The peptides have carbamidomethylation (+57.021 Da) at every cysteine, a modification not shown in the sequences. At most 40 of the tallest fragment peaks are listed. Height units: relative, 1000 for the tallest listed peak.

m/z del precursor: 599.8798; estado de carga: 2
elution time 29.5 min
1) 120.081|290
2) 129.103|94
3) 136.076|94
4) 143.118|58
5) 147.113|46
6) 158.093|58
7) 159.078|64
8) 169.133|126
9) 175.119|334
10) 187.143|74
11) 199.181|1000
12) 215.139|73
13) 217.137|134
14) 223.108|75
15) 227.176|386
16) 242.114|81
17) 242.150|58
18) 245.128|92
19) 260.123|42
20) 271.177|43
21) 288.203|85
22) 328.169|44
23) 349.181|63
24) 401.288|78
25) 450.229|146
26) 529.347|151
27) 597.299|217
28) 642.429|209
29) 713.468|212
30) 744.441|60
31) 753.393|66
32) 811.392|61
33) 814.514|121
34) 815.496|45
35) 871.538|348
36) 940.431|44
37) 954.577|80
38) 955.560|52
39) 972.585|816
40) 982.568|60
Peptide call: LITGTALQLLR (99%)
Elemental formula: C54H99N15O15 | Precursor mass error: +0.4 ppm | Intensity explained: 71% | Cleavages seen: 9 of 10 | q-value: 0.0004 | Measured neutral mass: 1197.745 Da
What each peak is: a2 (199.181), y9 (972.585), b2 (227.176), y8 (871.538), y1 (175.119), y6 (713.468), y5 (642.429), y4 (529.347), y7 (814.514), y2 (288.203), internal-TGT-H2O (242.114), y9-H2O (954.577), y3 (401.288), internal-IT-CO (187.143), internal-IT (215.139), internal-TG (159.078), internal-LQ (242.150), y1-NH3 (158.093), y9-NH3 (955.560), y2-NH3 (271.177), internal-TGT (260.123)

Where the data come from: The proteins were cleaved with trypsin. Measured on Q Exactive.